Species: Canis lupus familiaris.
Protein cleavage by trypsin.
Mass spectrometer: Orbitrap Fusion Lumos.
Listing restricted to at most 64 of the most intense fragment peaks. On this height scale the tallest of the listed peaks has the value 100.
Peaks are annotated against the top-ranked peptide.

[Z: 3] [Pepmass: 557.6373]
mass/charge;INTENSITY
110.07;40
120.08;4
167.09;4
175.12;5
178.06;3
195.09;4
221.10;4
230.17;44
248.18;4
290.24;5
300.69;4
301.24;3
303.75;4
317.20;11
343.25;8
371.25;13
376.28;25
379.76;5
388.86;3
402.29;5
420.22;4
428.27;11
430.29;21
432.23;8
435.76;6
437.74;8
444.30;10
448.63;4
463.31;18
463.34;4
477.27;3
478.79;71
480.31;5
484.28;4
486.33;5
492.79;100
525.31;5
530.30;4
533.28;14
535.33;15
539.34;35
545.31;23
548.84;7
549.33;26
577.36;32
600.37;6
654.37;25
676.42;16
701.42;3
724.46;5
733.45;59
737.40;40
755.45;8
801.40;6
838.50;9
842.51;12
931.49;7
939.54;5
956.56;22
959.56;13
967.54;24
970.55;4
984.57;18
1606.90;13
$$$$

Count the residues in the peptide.
A total of 10 residues.

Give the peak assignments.
y1 +K[+229.1629] at 376.28, y2 +Y at 539.34, y3 +D at 654.37, y4 +M[+15.9949] at 801.40, b1 +[+229.1629]-S at 317.20, b2 +L at 430.29, b3 +F at 577.36, b4 +V at 676.42, b5 +G at 733.45, b6 2+ +H at 435.76, y4-CH4SO at 737.40, a2 at 402.29, imm H at 110.07, imm F at 120.08, whole tag at 230.17

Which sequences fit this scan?
[+229.1629]-SLFVGHM[+15.9949]DYK[+229.1629] (near certain, 99%)

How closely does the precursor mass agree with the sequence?
m/z (calc) = 557.6374; error = -0.2 ppm.